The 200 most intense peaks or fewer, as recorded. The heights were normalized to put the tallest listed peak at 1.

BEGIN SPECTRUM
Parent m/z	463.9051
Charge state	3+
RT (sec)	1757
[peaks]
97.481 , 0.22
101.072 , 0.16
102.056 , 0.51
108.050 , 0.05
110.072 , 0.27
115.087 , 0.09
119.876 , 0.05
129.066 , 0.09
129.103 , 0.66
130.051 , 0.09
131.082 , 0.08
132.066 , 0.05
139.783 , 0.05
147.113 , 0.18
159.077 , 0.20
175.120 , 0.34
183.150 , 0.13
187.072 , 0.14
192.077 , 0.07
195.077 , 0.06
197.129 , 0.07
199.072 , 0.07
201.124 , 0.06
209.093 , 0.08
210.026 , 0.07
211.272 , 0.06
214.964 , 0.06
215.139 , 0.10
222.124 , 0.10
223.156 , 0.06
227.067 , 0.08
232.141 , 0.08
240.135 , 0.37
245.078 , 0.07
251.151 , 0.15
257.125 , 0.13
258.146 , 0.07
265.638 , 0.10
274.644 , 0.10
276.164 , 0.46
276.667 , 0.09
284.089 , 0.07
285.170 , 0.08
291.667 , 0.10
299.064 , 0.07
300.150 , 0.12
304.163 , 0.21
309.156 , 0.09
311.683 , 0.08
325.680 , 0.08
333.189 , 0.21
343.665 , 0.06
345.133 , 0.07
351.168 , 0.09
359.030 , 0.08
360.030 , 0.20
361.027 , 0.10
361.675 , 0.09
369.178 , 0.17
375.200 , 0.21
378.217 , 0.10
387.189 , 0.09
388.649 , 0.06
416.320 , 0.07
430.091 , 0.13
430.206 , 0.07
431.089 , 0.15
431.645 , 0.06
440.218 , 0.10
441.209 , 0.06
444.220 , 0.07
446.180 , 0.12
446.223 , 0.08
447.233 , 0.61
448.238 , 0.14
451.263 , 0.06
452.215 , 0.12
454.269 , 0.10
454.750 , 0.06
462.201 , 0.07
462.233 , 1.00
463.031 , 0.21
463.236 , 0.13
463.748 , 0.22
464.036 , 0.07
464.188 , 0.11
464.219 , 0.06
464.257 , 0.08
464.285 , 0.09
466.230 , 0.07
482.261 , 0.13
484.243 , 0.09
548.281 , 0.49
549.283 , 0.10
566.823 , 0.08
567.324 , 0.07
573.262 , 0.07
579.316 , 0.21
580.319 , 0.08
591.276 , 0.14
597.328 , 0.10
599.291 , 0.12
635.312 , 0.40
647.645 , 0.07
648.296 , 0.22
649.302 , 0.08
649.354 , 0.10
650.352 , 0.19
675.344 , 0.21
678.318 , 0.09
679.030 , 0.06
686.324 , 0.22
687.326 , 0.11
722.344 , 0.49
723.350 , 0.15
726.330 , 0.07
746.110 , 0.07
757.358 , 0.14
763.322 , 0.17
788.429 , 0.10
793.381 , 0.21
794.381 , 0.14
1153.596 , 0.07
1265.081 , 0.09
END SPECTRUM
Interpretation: EKEPIASSTNTGR (almost certain)
Modifications: none | Formula: C56H96N18O23 | Calculated mass: 1388.6896 Da | Matched intensity: 34% | Cleavages seen: 11 of 12 | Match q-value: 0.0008 | Order not fixed by the main ion series: E1-K2
Ion assignments:
  102.056 a1+
  175.120 y1+
  232.141 y2+
  240.135 b2-H2O+
  258.146 b2+
  265.638 y5-H2O++
  274.644 y5++
  309.156 y6-H2O++
  325.680 b6-H2O++
  333.189 y3+
  361.675 y7++
  369.178 b3-H2O+
  387.189 b3+
  430.206 y4-NH3+
  447.233 y4+
  448.238 y4+ isotope
  466.230 b4-H2O+
  484.243 b4+
  548.281 y5+
  549.283 y5+ isotope
  579.316 b5-H2O+
  580.319 b5-H2O+ isotope
  597.328 b5+
  599.291 b12-H2O++
  635.312 y6+
  650.352 b6-H2O+
  722.344 y7+
  723.350 y7+ isotope
  793.381 y8+
  794.381 y8+ isotope

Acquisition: Proteins were digested with trypsin. The instrument was Q Exactive, and the fragmentation method was HCD.